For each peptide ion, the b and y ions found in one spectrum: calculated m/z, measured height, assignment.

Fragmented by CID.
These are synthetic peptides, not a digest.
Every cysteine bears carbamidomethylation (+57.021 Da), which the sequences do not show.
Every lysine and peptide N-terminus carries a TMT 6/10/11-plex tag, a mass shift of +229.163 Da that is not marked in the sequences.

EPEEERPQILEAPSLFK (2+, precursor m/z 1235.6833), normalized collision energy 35
359.21 20 b1+
376.28 50 y1+
523.34 70 y2+
585.31 40 b3+
636.43 40 y3+
714.35 50 b4+
723.46 20 y4+
790.41 30 b11++
814.49 110 y12++
820.51 240 y5+
825.93 20 b12++
843.39 60 b5+
879.01 170 y13++
891.55 270 y6+
917.97 20 b14++
943.53 120 y14++
974.51 20 b15++
999.49 70 b6+
1020.59 30 y7+
1048.05 90 b16++
1056.58 999 y16++
1133.68 50 y8+
1246.76 10 y9+
1337.69 30 b9+
1450.77 50 b10+
1471.87 130 y11+
1579.82 290 b11+
1627.97 80 y12+
1650.85 160 b12+
1757.02 60 y13+
1834.94 10 b14+
1886.06 20 y14+
1948.02 50 b15+

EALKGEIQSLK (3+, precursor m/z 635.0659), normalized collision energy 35
359.21 150 b1+
376.28 246 y1+
430.25 96 b2+
450.80 192 b4++
473.79 27 y6++
479.31 123 b5++
489.36 150 y2+
543.33 999 b3+
576.39 383 y3+
600.37 520 b7++
664.40 534 b8++
680.93 178 y8++
704.45 301 y4+
707.92 164 b9++
737.47 164 y9++
764.46 192 b10++
772.99 588 y10++
817.53 301 y5+
900.59 27 b4+
946.58 27 y6+
1003.60 164 y7+
1086.66 27 b6+
1199.74 27 b7+
1327.80 14 b8+

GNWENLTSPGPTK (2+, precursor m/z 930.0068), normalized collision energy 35
376.28 180 y1+
401.23 30 b2+
477.32 20 y2+
574.38 170 y3+
587.31 70 b3+
631.40 120 y4+
716.36 260 b4+
728.45 999 y5+
729.89 250 y11++
786.91 20 y12++
815.48 290 y6+
830.40 230 b5+
916.53 200 y7+
943.48 180 b6+
1029.61 100 y8+
1044.53 280 b7+
1131.56 300 b8+
1143.66 160 y9+
1272.70 30 y10+
1285.64 70 b10+
1458.78 10 y11+
1483.74 60 b12+
1572.82 20 y12+

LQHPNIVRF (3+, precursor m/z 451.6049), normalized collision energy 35
166.09 10 y1+
304.69 70 b3++
322.19 30 y2+
343.25 30 b1+
373.22 999 y6++
410.24 80 b5++
421.26 90 y3+
466.78 30 b6++
471.31 180 b2+
516.31 10 b7++
534.34 150 y4+
608.37 589 b3+
648.38 130 y5+
745.44 120 y6+

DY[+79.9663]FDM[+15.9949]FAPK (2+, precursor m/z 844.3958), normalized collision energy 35
345.20 70 b1+
376.28 130 y1+
473.33 999 y2+
544.37 180 y3+
588.23 50 b2+
672.30 10 y8++
691.43 90 y4+
735.30 120 b3+
838.47 20 y5+
850.32 490 b4+
953.50 30 y6+
997.36 60 b5+
1100.56 30 y7+
1144.43 180 b6+
1215.46 619 b7+
1312.52 40 b8+
1343.59 40 y8+

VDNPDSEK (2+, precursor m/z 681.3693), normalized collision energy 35
329.24 180 b1+
376.28 250 y1+
444.27 999 b2+
505.32 50 y2+
517.25 10 y7++
558.31 320 b3+
592.35 969 y3+
655.36 40 b4+
707.38 60 y4+
770.39 809 b5+
804.43 470 y5+
857.42 40 b6+
918.47 889 y6+
986.46 170 b7+
1033.50 260 y7+

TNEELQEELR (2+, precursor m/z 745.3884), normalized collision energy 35
288.20 609 y2+
331.22 90 b1+
417.25 270 y3+
445.26 100 b2+
546.29 170 y4+
574.30 350 b3+
674.35 100 y5+
703.35 639 b4+
787.43 450 y6+
816.43 390 b5+
916.47 370 y7+
944.49 350 b6+
1045.52 180 y8+
1073.53 509 b7+
1159.56 270 y9+
1202.57 999 b8+
1315.66 290 b9+

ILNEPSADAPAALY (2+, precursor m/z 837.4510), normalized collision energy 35
295.17 37 y2+
343.25 740 b1+
456.34 592 b2+
534.29 370 y5+
570.38 481 b3+
605.33 148 y6+
699.42 333 b4+
720.36 148 y7+
791.39 148 y8+
796.48 111 b5+
883.51 37 b6+
954.55 148 b7+
975.48 148 y10+
1069.57 148 b8+
1104.52 74 y11+
1140.61 999 b9+
1308.70 37 b11+
1331.65 37 y13+
1379.74 74 b12+